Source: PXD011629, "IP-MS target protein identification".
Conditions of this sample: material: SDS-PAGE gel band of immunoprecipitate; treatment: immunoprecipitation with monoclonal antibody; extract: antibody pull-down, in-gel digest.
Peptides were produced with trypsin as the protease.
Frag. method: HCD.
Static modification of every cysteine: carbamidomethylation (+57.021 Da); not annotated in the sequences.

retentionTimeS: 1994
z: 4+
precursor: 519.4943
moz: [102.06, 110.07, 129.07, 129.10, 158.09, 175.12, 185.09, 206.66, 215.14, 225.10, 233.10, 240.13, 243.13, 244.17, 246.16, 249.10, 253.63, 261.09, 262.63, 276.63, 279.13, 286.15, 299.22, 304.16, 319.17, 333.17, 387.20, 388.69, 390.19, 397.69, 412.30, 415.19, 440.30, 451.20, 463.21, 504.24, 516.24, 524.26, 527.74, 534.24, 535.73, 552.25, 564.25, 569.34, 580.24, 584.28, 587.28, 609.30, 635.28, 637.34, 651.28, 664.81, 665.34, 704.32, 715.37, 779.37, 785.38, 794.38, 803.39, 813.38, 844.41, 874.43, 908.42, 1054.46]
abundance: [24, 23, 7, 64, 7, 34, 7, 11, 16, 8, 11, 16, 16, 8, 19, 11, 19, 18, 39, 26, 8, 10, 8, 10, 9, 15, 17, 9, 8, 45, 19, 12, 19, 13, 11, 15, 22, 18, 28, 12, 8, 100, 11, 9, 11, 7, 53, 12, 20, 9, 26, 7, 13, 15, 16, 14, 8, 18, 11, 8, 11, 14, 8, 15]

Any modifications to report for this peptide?
Yes: oxidation on M14.

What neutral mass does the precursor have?
2073.948 Da = 4 × (m/z − 1.00728).

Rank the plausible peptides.
#1 EREHLEMELEKAEM[+15.9949]ER (99%)

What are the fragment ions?
102.06 -> a1+; 110.07 -> H immonium; 158.09 -> y1-NH3+; 175.12 -> y1+; 215.14 -> int(LE-CO); 233.10 -> int(EM-CO); 243.13 -> int(LE); 261.09 -> int(EM); 276.63 -> b4++; 286.15 -> b2+; 304.16 -> y2+; 333.17 -> b5++; 387.20 -> a3+; 388.69 -> b6-H2O++; 390.19 -> y6++; 397.69 -> b6++; 415.19 -> b3+; 451.20 -> y3+; 463.21 -> b7++; 516.24 -> y4-CH4SO+; 524.26 -> a4+; 527.74 -> b8++; 534.24 -> b4-H2O+; 552.25 -> b4+; 580.24 -> y4+; 584.28 -> b9++; 587.28 -> y5-CH4SO+; 637.34 -> a5+; 651.28 -> y5+; 665.34 -> b5+; 715.37 -> y6-CH4SO+; 779.37 -> y6+; 794.38 -> b6+; 844.41 -> y7-CH4SO+; 908.42 -> y7+; 1054.46 -> b8+

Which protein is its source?
Kinectin (KTN1, Q86UP2, Homo sapiens), residues 1205 to 1220.

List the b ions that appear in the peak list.
b2, b3, b4, b5, b6, b7, b8 and b9.

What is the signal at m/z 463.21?
Ion: b7++. m/z: 463.21. Corresponds to the first 7 residues (EREHLEM), charge 2+.